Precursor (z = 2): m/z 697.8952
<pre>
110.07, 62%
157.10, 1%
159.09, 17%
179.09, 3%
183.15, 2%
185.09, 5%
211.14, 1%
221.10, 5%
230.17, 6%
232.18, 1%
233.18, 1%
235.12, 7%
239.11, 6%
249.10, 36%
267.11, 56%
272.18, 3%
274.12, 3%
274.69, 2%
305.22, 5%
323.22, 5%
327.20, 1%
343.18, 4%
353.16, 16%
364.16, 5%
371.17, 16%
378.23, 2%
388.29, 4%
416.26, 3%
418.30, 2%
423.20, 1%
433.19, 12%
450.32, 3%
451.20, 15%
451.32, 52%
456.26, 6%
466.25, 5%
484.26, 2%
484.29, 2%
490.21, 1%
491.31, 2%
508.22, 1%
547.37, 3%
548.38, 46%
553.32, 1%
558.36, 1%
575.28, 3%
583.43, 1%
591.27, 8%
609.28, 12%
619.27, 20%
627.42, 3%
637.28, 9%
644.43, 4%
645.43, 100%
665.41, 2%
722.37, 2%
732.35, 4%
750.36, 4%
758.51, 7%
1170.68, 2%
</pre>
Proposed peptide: [+42.0106]-SHPSWLPPK[+304.2071] (99%)
Chemical formula: C60[13C]7H100N14[15N]2O16; Backbone bonds with an ion: 7 of 8; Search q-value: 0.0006; Protein's organism: Mus musculus
Marked peaks: 451.32 -> y1; 548.38 -> y2; 645.43 -> y3; 758.51 -> y4; 267.11 -> b2; 364.16 -> b3; 451.20 -> b4; 637.28 -> b5; 750.36 -> b6; 627.42 -> y3-H2O; 249.10 -> b2-H2O; 433.19 -> b4-H2O; 619.27 -> b5-H2O; 732.35 -> b6-H2O; 239.11 -> a2; 423.20 -> a4; 609.28 -> a5; 722.37 -> a6; 157.10 -> PS-CO internal; 183.15 -> LP-CO internal; 185.09 -> PS internal; 211.14 -> LP internal; 235.12 -> HP internal; 274.12 -> SW internal; 353.16 -> PSW-H2O internal; 371.17 -> PSW internal; 484.26 -> PSWL internal; 110.07 -> Imm-H; 159.09 -> Imm-W; 305.22 -> whole tag

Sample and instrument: The sample under study is from Mus musculus. Tissue fractions run on short SDS gels, in-gel trypsin digestion, 18-plex TMT labeling, pooling, basic pH reverse phase fractionation; nano C18 90 min gradient, Q Exactive HF data-dependent HCD MS/MS. Conditions of this sample: run type: fraction series; material: white adipose tissue; fraction: basic pH reverse phase fraction 34. Protein digestion was performed with trypsin. For these measurements the instrument was Q Exactive HF and fragmentation was done by HCD.